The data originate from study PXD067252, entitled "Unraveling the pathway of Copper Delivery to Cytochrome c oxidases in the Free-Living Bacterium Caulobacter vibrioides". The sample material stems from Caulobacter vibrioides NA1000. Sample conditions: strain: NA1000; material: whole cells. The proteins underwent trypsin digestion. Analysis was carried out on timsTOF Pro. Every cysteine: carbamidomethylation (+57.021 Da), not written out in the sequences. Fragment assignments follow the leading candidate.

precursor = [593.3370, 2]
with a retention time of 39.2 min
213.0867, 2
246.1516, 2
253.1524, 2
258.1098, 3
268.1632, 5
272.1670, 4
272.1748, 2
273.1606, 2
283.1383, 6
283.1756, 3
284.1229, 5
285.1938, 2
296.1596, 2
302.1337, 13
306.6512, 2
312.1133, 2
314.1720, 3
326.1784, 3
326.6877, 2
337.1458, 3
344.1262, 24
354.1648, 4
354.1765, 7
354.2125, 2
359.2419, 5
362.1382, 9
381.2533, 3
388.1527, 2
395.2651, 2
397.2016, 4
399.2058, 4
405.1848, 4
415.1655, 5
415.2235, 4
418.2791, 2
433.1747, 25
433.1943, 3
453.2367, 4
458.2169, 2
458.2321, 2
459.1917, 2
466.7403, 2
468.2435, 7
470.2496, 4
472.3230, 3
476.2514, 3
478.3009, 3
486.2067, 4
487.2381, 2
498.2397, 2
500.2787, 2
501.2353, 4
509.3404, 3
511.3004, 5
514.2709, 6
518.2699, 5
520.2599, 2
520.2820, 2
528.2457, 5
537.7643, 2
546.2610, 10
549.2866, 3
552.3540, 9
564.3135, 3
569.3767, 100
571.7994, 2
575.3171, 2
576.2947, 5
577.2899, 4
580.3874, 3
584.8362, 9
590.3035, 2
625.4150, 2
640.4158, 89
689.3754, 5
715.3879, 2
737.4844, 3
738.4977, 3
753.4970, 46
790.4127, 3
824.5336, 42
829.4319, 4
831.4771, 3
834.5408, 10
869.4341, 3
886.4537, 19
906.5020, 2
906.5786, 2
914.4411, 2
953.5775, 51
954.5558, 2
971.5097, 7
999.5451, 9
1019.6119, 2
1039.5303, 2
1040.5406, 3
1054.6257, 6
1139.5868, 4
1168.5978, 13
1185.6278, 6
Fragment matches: 359.2419 y3, 472.3230 y4, 569.3767 y5, 285.1938 y5^2+, 640.4158 y6, 753.4970 y7, 824.5336 y8, 953.5775 y9, 1054.6257 y10, 362.1382 b3, 433.1747 b4, 546.2610 b5, 552.3540 y5-NH3, 344.1262 b3-H2O, 415.1655 b4-H2O, 528.2457 b5-H2O, 284.1229 internal TEA-H2O, 296.1596 internal EAL-H2O, 302.1337 internal TEA, 314.1720 internal EAL, 395.2651 internal LAPL
Top hit: MTEALAPLLAR
Confidence in the match: 0.99
Other contenders: none close
Theoretical neutral mass: 1184.6587 Da
Precursor error: +0.6 ppm
Bond coverage: 8 of 10
Protein's organism: Caulobacter vibrioides
Precursor neutral mass: 1184.659 Da
Residues whose order the peaks leave open: L9-R11